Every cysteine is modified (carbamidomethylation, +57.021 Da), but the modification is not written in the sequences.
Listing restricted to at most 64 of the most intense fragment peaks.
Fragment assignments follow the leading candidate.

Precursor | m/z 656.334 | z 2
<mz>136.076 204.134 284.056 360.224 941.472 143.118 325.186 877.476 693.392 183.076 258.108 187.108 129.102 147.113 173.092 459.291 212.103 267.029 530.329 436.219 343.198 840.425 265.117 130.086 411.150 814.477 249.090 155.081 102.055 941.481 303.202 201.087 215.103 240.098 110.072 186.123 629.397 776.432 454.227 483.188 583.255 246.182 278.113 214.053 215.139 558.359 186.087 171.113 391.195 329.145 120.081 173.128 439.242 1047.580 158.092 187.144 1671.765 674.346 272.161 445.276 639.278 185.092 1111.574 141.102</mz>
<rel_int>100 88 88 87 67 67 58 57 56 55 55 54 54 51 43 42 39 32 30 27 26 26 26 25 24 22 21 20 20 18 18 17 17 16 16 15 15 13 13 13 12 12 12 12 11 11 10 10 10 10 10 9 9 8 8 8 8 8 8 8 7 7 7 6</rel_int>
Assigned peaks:
y1	147.113
y2	204.134
y3	303.202
y4	360.224
y5	459.291
y6	530.329
y7	693.392
y8	840.425
y9	941.472
y11	1111.574
b2	201.087
b3	258.108
y1-18	129.102
y1-17	130.086
y2-18	186.123
y2-17	187.108
y4-17	343.198
y8-64	776.432
y9-64	877.476
y11-64	1047.580
b2-18	183.076
b3-18	240.098
b5-18	454.227
a1	102.055
a2	173.092
int GI-28	143.118
int GI	171.113
int IT-28	187.144
int IT	215.139
int TM[Oxidation]	249.090
int GIT	272.161
int YAVG	391.195
int TM[Oxidation]YA	483.188
imm. Y	136.076
Candidate peptides:
1) EAGITM[Oxidation]YAVGVGK [0.99]
Elemental formula: C57H94N14O19S
Bonds covered: 11 of 12
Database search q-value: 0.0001
Protein: Matrilin-4 isoform X1 (matn4, A0AC58JRA4)
Taxon: Danio rerio
Order not shown by the fragments: E1-A2

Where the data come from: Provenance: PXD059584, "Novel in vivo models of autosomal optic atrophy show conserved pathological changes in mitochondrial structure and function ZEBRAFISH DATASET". Organism of origin: Danio rerio. Enzyme used for proteolysis: trypsin. Spectra from Q Exactive. These are deconvoluted peaks, so an ion of higher charge, the precursor included, can appear at its 1+ m/z.